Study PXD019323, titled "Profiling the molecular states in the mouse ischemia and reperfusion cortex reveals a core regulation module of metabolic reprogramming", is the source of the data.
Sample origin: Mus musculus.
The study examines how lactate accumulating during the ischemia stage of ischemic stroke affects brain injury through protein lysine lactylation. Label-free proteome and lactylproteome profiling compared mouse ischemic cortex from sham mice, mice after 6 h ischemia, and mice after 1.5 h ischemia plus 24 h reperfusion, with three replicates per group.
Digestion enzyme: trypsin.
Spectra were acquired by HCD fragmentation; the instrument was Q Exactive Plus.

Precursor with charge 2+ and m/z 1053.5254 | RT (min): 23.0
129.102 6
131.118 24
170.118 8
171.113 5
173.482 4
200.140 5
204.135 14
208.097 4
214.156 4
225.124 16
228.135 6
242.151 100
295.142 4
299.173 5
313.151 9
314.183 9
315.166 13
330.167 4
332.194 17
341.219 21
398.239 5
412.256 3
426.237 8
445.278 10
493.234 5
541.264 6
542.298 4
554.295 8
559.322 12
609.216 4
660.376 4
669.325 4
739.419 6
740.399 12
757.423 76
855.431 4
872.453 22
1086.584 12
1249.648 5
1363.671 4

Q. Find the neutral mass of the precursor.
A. 2105.036 Da, obtained as 2 × (m/z − 1.00728).

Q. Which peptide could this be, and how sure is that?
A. LQVASDENYK[+86.0368]DPTNLQGK
Match confidence: 90%

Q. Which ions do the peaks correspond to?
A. y1-H2O at 129.102, int. VA at 171.113, int. QV-CO at 200.140, y2 at 204.135, a2 at 214.156, b2-NH3 at 225.124, int. QV at 228.135, b2 at 242.151, int. PTN-H2O at 295.142, int. QVA at 299.173, int. PTN at 313.151, y3-H2O at 314.183, y3-NH3 at 315.166, int. K[+86.0368]D at 330.167, y3 at 332.194, b3 at 341.219, b4 at 412.256, int. PTNL at 426.237, y4 at 445.278, int. YK[+86.0368]D at 493.234, y5-NH3 at 542.298, int. PTNLQ at 554.295, y5 at 559.322, y6 at 660.376, y7-H2O at 739.419, y7-NH3 at 740.399, y7 at 757.423, y8-NH3 at 855.431, y8 at 872.453, y9 at 1086.584, y10 at 1249.648

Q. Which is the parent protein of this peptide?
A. Spectrin alpha chain, non-erythrocytic 1 (Sptan1, P16546), residues 64 to 81.